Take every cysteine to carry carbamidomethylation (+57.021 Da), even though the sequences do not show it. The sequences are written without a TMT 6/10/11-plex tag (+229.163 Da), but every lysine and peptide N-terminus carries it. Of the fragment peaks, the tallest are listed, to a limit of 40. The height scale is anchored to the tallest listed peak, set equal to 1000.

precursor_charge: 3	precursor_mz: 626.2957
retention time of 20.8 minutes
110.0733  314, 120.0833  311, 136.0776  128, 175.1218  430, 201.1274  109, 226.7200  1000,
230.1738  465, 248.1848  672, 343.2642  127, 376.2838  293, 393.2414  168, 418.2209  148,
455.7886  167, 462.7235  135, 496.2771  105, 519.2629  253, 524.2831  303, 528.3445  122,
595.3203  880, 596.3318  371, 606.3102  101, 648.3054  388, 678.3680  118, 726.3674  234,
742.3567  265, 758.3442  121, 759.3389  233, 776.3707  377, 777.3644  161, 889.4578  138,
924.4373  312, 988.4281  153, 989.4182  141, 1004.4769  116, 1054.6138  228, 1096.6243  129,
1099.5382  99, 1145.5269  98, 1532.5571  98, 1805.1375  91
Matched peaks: 175.1218 (y1); 418.2209 (y3); 519.2629 (y4); 648.3054 (y5); 776.3707 (y6); 889.4578 (y7); 1004.4769 (y8); 393.2414 (b1); 524.2831 (b2); 595.3203 (b3); 726.3674 (b4); 988.4281 (b6); 758.3442 (y6-H2O); 759.3389 (y6-NH3); 924.4373 (b6-CH4SO); 136.0776 (Y immonium); 230.1738 (whole tag); 596.3318 (b3 isotope); 777.3644 (y6 isotope); 989.4182 (b6 isotope)
Assignment: YMAMM(+15.99)DLQETNER
Probability correct: 0.55
Alternatives: YMAM(+15.99)MDLQETNER (0.45)
Observed mass: 1875.865 Da

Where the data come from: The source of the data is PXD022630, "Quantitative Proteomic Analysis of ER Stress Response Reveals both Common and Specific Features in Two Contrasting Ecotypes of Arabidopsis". Derived from Arabidopsis thaliana. Recorded for this sample: material: whole seedlings. Protease used: trypsin. Measured on Q Exactive (HCD).